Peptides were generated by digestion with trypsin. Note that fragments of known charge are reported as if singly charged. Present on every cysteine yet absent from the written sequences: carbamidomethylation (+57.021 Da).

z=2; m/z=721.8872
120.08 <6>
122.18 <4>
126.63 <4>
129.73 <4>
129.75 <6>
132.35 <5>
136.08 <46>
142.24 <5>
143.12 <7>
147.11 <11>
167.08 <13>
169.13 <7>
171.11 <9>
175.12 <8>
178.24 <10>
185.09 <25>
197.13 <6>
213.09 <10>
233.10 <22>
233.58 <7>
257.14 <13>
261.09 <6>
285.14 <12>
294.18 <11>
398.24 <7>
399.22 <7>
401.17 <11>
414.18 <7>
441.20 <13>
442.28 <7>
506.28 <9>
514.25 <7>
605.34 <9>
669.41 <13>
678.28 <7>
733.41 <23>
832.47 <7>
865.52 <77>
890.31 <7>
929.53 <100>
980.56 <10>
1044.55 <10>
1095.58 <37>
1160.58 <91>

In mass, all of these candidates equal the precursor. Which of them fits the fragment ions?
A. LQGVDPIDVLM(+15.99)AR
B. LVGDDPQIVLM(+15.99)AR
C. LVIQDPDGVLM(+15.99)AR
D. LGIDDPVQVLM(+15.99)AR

Best fit: D
Per candidate, the matched b and y ions number 4 for A, 3 for B, 3 for C and 10 for D.

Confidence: 0.99
Peak annotations: 929.53 is y8; 865.52 is y8-CH4SO; 1095.58 is y10-CH4SO; 733.41 is y6; 669.41 is y6-CH4SO; 441.20 is internal IDDP; 401.17 is internal GIDD; 1044.55 is y9; 980.56 is y9-CH4SO; 171.11 is b2; 506.28 is y4; 605.34 is y5; 175.12 is y1; 143.12 is a2; 832.47 is y7; 442.28 is y4-CH4SO; 514.25 is b5; 399.22 is b4